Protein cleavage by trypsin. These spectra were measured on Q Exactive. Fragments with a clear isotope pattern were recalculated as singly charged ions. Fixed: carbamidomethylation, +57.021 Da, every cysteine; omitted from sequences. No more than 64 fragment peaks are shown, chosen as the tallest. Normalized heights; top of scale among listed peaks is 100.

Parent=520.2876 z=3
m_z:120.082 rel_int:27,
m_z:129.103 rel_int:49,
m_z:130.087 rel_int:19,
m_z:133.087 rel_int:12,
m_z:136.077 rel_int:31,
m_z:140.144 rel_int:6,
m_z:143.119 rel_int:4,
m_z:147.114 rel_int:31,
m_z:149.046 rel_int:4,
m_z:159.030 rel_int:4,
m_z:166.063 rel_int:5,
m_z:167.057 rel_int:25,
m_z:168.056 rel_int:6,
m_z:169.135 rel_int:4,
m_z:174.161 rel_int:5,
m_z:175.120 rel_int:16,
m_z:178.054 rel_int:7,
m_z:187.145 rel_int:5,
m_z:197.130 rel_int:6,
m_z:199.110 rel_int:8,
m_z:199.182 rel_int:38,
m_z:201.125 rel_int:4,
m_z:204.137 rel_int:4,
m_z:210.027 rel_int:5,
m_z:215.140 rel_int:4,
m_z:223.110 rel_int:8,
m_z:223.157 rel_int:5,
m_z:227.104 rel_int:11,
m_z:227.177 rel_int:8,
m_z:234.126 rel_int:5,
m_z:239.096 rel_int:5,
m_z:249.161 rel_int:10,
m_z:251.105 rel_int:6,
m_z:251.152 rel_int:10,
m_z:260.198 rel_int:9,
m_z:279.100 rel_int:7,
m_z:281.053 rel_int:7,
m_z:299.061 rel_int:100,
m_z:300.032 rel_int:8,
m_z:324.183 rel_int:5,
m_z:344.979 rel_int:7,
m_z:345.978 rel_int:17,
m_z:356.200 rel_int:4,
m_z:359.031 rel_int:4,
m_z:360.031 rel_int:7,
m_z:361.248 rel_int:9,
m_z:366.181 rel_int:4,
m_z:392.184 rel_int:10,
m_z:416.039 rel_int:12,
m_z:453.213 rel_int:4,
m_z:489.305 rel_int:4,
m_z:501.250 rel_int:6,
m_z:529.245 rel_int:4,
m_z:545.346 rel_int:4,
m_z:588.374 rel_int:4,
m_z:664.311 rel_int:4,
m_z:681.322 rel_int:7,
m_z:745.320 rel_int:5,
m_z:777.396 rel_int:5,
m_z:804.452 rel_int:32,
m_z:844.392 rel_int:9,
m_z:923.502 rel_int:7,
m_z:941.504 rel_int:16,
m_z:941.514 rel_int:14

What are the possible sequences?
ILYDLHSEVQTLK (confidence 99%)

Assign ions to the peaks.
y1-H2O+ 129.103
a2+ 199.182
y7+ 804.452
y1+ 147.114
immonium Y 136.077
y1-NH3+ 130.087
y8+ 941.504
int LYD 392.184
y2+ 260.198
y3+ 361.248
b2+ 227.177
y8-H2O+ 923.502
y4+ 489.305
int DLHS 453.213
int DLH 366.181
int YDLH 529.245
y5+ 588.374

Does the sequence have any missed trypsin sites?
There are none.

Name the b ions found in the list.
b2.

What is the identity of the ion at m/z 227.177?
The peak at m/z 227.177 belongs to b2+, i.e. the first 2 residues (IL), charge 1+.